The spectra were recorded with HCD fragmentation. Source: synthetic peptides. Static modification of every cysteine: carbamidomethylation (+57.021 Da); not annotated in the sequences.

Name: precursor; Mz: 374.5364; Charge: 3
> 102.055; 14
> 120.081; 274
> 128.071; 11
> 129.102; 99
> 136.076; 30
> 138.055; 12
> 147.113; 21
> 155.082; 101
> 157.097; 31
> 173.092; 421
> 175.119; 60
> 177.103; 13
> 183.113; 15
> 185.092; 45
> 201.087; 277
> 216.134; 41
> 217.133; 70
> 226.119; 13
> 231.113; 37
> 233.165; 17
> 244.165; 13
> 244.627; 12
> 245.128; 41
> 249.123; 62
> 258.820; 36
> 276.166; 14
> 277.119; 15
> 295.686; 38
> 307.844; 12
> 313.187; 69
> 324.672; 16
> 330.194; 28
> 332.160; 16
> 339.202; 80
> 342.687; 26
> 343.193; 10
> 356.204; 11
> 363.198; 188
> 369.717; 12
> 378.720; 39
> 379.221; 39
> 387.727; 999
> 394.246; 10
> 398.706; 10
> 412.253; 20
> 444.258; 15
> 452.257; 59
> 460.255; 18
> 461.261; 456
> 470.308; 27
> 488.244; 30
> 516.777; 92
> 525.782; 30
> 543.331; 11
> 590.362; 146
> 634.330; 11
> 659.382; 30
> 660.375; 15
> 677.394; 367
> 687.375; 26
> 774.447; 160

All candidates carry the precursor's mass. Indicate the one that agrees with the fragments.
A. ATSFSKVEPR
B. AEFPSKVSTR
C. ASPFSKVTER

Candidate B.

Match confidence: confident
Annotation:
- E immonium, 102.055
- F immonium, 120.081
- int. PS-CO, 157.097
- a2, 173.092
- y1, 175.119
- int. PS, 185.092
- b2, 201.087
- int. SK, 216.134
- int. FP-CO, 217.133
- int. FP, 245.128
- int. EF-CO, 249.123
- y7 3+, 258.820
- y2, 276.166
- int. EF, 277.119
- y5 2+, 295.686
- y8 3+, 307.844
- int. PSK, 313.187
- y6-H2O 2+, 330.194
- int. FPS, 332.160
- y6 2+, 339.202
- y3, 363.198
- y7-H2O 2+, 378.720
- y7 2+, 387.727
- int. PSKV, 412.253
- y4-H2O, 444.258
- y8-H2O 2+, 452.257
- int. FPSK, 460.255
- y8 2+, 461.261
- y9-H2O 2+, 516.777
- y9 2+, 525.782
- y5, 590.362
- y6-H2O, 659.382
- y6, 677.394
- y7, 774.447